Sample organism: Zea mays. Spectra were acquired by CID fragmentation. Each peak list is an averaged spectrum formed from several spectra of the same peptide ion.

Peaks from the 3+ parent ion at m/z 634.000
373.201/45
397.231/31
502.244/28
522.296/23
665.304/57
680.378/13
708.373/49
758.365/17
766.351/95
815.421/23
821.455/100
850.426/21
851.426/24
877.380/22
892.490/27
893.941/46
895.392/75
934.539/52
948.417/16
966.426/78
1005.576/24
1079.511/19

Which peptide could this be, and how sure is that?
LSALHWLLAETYEPEK
Certainty: 0.99

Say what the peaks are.
373.20 = y3, 502.24 = y4, 522.30 = b5, 665.30 = y5, 680.38 = a6, 708.37 = b6, 758.37 = y12^2+, 766.35 = y6, 821.46 = b7, 850.43 = y14^2+, 877.38 = y7-H2O, 893.94 = y15^2+, 895.39 = y7, 934.54 = b8, 948.42 = y8-H2O, 966.43 = y8, 1005.58 = b9, 1079.51 = y9

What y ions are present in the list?
y3, y4, y5, y6, y7, y8, y9, y12, y14 and y15.

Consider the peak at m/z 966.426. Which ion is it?
The ion y8 gives the peak at m/z 966.426; it corresponds to the last 8 residues (AETYEPEK), charge 1+.

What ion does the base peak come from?
The ion b7 gives the peak at m/z 821.455; it corresponds to the first 7 residues (LSALHWL), charge 1+.